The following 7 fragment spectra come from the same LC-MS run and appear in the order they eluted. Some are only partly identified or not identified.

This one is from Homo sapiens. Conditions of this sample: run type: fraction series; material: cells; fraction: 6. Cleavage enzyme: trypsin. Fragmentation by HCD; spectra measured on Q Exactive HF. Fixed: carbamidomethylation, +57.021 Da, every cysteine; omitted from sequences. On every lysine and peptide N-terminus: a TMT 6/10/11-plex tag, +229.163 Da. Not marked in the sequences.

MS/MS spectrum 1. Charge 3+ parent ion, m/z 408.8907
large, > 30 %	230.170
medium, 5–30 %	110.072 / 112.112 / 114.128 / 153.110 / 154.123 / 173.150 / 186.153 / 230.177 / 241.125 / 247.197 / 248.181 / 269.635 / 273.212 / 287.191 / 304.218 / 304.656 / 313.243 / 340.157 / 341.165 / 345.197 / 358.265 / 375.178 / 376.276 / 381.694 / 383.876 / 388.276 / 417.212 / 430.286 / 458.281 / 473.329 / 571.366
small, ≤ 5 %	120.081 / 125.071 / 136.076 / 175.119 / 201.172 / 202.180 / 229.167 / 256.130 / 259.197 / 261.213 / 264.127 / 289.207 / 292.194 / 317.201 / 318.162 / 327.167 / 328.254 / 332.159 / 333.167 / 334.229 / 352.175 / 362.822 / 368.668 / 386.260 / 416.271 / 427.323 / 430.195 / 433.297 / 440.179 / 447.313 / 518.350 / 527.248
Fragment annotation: -
Best hit: no confident match
Precursor neutral mass: 1223.650 Da

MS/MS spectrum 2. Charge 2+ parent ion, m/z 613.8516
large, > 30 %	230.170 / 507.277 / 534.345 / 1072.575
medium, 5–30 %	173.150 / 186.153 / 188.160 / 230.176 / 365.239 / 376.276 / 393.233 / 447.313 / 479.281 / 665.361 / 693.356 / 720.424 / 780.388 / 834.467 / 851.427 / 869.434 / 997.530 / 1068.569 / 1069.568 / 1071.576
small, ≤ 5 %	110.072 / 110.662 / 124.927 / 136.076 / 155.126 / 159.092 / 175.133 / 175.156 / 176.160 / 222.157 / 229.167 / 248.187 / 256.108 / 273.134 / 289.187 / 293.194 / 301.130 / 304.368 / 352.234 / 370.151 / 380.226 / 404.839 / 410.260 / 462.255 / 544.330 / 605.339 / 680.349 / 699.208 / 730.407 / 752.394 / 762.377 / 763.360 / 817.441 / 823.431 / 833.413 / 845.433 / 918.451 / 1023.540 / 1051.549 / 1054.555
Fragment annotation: -
Best hit: unassigned
Precursor neutral mass: 1225.689 Da

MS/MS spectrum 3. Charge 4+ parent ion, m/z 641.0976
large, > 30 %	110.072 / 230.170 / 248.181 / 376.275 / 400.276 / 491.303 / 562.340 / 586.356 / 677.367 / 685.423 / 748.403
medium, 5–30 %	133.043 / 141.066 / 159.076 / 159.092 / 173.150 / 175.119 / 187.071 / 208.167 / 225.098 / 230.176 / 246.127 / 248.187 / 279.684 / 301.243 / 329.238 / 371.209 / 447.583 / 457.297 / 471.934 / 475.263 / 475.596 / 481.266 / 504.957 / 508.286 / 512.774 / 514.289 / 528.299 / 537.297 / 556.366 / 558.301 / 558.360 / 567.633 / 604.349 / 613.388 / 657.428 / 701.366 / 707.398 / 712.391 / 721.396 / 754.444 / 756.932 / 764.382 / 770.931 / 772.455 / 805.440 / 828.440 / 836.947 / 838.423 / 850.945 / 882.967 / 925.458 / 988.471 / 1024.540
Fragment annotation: -
Best hit: none found
Precursor neutral mass: 2560.361 Da

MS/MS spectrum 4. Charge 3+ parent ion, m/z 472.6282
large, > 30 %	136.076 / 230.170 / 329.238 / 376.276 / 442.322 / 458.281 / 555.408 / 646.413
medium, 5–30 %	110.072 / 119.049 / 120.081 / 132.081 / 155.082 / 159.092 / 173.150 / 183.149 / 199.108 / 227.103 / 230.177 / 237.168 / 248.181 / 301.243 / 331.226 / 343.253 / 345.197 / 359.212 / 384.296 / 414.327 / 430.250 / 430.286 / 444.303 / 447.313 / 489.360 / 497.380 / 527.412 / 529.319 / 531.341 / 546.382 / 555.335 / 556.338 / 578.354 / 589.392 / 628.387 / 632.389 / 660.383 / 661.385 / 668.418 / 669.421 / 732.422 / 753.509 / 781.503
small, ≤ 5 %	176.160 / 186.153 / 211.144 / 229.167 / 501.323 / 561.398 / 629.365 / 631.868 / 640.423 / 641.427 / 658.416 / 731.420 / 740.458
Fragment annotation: -
Best hit: no confident match
Precursor neutral mass: 1414.863 Da

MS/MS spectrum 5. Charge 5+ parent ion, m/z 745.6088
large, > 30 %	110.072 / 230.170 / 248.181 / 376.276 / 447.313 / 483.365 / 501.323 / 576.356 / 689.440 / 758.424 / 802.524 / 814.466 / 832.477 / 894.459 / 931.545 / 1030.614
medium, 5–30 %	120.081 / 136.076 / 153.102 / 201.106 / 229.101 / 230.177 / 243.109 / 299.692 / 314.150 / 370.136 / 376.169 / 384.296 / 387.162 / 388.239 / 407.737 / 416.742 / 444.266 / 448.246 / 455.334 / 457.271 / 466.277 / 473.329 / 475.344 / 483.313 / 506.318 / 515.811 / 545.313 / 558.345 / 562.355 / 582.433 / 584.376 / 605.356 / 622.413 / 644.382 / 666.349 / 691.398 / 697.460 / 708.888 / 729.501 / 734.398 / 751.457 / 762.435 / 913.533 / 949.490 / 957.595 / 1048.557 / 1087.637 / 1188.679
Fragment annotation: -
Best hit: unassigned
Precursor neutral mass: 3723.008 Da

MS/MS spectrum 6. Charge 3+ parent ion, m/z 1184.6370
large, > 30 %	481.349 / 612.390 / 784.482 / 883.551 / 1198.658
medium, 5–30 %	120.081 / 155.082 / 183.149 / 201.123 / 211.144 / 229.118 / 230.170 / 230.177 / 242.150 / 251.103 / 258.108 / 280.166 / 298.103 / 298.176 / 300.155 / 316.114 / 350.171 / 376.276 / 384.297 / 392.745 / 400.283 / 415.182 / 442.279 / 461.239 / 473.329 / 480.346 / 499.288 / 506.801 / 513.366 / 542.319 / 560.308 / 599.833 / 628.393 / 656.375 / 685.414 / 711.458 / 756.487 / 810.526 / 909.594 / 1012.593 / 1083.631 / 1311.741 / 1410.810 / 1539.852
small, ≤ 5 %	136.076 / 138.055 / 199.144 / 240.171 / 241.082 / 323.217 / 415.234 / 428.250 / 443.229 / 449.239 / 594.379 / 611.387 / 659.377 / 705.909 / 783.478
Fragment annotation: -
Best hit: no reliable match
Precursor neutral mass: 3550.889 Da

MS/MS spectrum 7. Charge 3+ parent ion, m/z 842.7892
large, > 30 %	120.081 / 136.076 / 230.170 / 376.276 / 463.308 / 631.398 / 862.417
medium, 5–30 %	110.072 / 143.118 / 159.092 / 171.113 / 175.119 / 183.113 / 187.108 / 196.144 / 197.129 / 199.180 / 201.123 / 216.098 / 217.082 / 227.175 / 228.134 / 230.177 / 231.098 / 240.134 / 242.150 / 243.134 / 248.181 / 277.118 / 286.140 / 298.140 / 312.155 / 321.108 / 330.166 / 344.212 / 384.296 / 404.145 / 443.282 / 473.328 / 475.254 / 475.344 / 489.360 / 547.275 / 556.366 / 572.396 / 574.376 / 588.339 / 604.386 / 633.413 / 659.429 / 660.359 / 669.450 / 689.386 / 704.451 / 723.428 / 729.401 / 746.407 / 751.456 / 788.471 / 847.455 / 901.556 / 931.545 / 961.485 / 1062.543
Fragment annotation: -
Best hit: no peptide assigned
Precursor neutral mass: 2525.346 Da